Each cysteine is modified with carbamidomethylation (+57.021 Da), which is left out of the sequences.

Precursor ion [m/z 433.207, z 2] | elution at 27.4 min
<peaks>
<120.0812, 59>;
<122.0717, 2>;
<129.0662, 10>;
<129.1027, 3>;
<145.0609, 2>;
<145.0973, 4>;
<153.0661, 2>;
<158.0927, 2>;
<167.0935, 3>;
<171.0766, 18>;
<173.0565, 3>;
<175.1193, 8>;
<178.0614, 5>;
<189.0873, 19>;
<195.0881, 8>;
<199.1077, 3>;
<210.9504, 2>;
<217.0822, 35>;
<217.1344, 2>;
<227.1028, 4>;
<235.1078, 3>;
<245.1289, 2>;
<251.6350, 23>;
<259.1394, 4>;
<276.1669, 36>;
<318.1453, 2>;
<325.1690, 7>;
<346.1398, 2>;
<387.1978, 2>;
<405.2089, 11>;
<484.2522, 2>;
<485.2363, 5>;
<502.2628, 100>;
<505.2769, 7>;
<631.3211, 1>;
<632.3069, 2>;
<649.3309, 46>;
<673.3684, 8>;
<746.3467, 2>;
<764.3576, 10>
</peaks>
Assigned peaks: y1 +R at 175.1193, y2 +T at 276.1669, y3 +E at 405.2089, y4 +P at 502.2628, y4²⁺ at 251.6350, y5 +F at 649.3309, y5²⁺ at 325.1690, y6 +D at 764.3576, b2 +TD at 217.0822, y1-NH3 at 158.0927, y2-NH3 at 259.1394, y3-H2O at 387.1978, y4-H2O at 484.2522, y4-NH3 at 485.2363, y5-H2O at 631.3211, y5-NH3 at 632.3069, y6-H2O at 746.3467, b3-H2O at 346.1398, a2 at 189.0873, int PE-CO at 199.1077, int FP-CO at 217.1344, int PE at 227.1028, int FP at 245.1289, immonium F at 120.0812
Leading candidate: TDFPETR
Estimated probability: 0.99
PTMs: none | Molecular formula: C37H56N10O14 | Theoretical neutral mass: 864.3977 Da | Intensity explained: 83% | Protein: Zinc finger protein 19 (ZNF19, P17023) | Location: 127-133 | Measured neutral mass: 864.399 Da | Order taken from the database: none

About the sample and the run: The sample was sourced from Homo sapiens. Digestion protease: trypsin. The experiment used HCD for fragmentation.